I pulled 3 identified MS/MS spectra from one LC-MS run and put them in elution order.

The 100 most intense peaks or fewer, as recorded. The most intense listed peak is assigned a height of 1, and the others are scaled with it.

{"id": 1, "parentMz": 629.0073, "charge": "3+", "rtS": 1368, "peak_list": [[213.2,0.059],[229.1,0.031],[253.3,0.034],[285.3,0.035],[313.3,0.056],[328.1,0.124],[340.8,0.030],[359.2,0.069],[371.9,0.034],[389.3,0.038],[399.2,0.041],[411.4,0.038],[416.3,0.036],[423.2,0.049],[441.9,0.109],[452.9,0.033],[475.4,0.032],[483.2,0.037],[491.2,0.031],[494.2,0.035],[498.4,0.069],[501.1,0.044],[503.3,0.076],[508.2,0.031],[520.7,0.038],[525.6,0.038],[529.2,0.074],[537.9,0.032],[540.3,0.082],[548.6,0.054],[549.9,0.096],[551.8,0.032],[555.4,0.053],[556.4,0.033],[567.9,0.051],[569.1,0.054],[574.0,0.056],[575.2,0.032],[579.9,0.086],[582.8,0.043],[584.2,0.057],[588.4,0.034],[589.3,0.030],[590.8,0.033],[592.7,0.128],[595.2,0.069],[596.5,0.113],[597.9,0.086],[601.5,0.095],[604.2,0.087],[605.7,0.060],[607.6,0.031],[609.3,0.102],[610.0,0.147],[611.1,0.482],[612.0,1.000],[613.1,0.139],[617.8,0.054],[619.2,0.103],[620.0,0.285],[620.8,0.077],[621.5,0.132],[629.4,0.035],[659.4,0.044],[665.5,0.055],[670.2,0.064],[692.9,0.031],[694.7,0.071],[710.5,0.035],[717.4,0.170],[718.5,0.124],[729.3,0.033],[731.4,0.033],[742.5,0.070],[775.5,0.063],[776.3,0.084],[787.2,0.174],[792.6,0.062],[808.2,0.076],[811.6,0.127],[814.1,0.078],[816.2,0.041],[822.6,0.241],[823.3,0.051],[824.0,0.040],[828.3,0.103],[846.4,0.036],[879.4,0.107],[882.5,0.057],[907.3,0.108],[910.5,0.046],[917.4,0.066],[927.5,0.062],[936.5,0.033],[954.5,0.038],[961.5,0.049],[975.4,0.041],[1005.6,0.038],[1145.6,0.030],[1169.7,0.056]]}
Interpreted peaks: 313.3 b4 | 491.2 y4 | 710.5 b8 | 717.4 y6 | 787.2 y14^2+ | 822.6 y15^2+ | 828.3 y7-H2O | 846.4 y7 | 907.3 y17^2+
Ranked matches: {"AAVAAIRGESLEPEKSEK": 0.85}
Mass error: +2.6 ppm | Share of listed intensity explained: 12% | Order taken from the database: A2-V3, A5-G8, E9-L11, P13-E14, K15-K18

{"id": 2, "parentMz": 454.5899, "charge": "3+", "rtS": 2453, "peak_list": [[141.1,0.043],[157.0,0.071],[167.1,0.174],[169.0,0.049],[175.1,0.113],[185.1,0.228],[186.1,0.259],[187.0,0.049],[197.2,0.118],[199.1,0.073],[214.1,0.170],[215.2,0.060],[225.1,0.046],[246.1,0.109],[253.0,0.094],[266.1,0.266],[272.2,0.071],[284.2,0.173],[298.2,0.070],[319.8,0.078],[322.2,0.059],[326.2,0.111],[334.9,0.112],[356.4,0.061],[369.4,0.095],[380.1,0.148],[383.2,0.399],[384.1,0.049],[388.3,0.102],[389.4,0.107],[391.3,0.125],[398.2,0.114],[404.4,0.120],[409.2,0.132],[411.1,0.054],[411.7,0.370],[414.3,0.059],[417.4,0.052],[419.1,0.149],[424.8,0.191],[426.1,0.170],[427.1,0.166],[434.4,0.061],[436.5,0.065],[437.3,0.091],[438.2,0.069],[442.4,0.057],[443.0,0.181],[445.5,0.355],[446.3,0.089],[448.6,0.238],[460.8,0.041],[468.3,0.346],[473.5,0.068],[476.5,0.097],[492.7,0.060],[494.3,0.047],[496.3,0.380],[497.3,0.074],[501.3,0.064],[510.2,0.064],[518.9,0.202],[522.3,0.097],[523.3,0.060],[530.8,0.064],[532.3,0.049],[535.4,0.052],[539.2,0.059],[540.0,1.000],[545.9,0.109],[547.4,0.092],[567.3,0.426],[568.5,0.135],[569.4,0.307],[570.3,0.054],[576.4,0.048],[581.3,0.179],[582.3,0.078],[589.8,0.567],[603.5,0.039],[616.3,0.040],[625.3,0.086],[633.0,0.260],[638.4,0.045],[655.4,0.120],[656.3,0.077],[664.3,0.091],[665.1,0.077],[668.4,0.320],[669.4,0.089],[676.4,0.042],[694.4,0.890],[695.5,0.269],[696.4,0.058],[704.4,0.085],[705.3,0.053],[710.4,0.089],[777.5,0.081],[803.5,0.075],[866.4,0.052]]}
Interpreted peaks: 167.1 b2-H2O | 175.1 y1 | 185.1 b2 | 246.1 y2 | 266.1 b3-H2O | 284.2 b3 | 334.9 y6^2+ | 383.2 y3 | 384.1 y3 iso1 | 389.4 b8-H2O^2+ | 391.3 y7^2+ | 398.2 b8^2+ | 424.8 b9-H2O^2+ | 496.3 y4 | 497.3 y4 iso1 | 510.2 b5 | 540.0 y10^2+ | 567.3 y5 | 581.3 b6 | 582.3 b6 iso1 | 589.8 y11^2+ | 633.0 y12^2+ | 668.4 y6 | 669.4 y6 iso1 | 676.4 b7-H2O | 694.4 b7 | 695.5 b7 iso1 | 777.5 b8-H2O
Ranked matches: {"PSVPEALTALHAR": 0.90}
Mass error: +1.2 ppm | Share of listed intensity explained: 48% | Order taken from the database: P4-E5

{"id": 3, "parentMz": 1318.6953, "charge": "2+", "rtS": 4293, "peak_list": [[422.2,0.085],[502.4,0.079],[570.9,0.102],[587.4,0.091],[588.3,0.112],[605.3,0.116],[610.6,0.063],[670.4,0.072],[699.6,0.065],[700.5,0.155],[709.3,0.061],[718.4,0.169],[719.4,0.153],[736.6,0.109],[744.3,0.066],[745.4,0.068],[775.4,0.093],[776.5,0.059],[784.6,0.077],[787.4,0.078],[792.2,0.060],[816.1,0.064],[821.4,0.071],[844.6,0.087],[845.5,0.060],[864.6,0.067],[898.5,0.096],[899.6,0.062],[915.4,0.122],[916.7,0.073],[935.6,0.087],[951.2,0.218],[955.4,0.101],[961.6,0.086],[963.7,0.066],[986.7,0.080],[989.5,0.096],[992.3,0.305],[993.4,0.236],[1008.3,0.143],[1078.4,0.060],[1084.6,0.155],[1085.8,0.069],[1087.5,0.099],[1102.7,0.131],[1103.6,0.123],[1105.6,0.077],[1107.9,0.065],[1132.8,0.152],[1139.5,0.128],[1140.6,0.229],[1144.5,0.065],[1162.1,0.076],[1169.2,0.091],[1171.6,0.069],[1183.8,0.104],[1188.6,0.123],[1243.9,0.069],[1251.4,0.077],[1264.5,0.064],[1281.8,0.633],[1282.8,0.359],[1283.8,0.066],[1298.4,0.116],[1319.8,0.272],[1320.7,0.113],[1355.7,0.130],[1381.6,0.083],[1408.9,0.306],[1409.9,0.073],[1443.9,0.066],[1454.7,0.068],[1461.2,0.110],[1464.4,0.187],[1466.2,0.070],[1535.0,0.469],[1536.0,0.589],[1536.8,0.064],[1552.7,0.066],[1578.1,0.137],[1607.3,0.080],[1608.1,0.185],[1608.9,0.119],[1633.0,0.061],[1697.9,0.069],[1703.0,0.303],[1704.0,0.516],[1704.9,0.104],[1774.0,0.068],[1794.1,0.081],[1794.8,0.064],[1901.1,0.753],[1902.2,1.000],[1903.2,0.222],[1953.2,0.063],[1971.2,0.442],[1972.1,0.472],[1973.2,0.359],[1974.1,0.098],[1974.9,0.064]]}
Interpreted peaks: 605.3 b6-H2O | 718.4 b7-H2O | 736.6 b7 | 745.4 y6 | 844.6 y7 | 845.5 y7 iso1 | 916.7 b9-H2O | 951.2 y18^2+ | 1084.6 b11-H2O | 1102.7 b11 | 1171.6 a12 | 1281.8 y11 | 1282.8 y11 iso1 | 1355.7 b14 | 1535.0 y14 | 1703.0 y16 | 1901.1 y18 | 1902.2 y18 iso1
Ranked matches: {"TFESSALPTPAPGVPVLQVEDLNVR": 0.85}
Mass error: -3.7 ppm | Share of listed intensity explained: 32% | Order taken from the database: T1-L7, P8-T9, P10-A11, P12-V14, P15-Q18, E20-R25

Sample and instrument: Sample: Cutibacterium granulosum DSM 20700. Cleavage enzyme: trypsin. The measurements used Orbitrap Fusion Lumos as the mass spectrometer and CID for fragmentation. Fragment tolerance: 0.5 m/z.